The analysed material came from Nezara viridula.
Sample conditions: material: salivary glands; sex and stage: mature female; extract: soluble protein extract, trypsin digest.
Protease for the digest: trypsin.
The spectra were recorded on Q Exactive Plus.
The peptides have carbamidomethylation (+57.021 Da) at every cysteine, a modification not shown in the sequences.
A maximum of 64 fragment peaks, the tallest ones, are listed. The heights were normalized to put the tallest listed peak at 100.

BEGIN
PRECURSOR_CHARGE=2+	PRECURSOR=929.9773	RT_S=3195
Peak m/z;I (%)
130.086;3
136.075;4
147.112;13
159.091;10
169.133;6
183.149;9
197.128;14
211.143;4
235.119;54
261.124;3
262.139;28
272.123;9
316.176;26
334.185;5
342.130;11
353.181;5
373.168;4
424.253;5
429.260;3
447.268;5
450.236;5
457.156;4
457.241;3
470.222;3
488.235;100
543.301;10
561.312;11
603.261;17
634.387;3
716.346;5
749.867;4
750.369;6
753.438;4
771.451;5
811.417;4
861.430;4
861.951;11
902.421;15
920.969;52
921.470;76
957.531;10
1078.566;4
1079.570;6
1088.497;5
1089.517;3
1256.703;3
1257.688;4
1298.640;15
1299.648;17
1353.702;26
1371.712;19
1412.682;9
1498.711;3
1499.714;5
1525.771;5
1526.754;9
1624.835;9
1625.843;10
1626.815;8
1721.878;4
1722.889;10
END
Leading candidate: HPVINPIWWIDPEDK, 99%
Modified residues: none
Explained intensity: 86%
Backbone bonds with an ion: 12 of 14
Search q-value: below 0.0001
Protein's organism: Nezara viridula
Residues the ladder does not order: P6-I7, P12-E13
What each peak is: 147.112 y1; 262.139 y2; 488.235 y4; 603.261 y5; 716.346 y6; 902.421 y7; 1088.497 y8; 1298.640 y10; 1412.682 y11; 1525.771 y12; 1624.835 y13; 1721.878 y14; 235.119 b2; 334.185 b3; 447.268 b4; 561.312 b5; 771.451 b7; 957.531 b8; 1256.703 b10; 1371.712 b11; 130.086 y1-NH3; 373.168 y3-H2O; 470.222 y4-H2O; 316.176 b3-H2O; 429.260 b4-H2O; 543.301 b5-H2O; 753.438 b7-H2O; 1353.702 b11-H2O; 920.969 parent-H2O++; 921.470 parent-NH3++; 169.133 int(PV-CO); 183.149 int(PI-CO); 197.128 int(PV); 211.143 int(PI); 342.130 int(DPE); 424.253 int(PVIN); 457.156 int(DPED); 634.387 int(PVINPI); 811.417 int(PIWWID); 159.091 imm W; 1299.648 y10 isotope; 1625.843 y13 isotope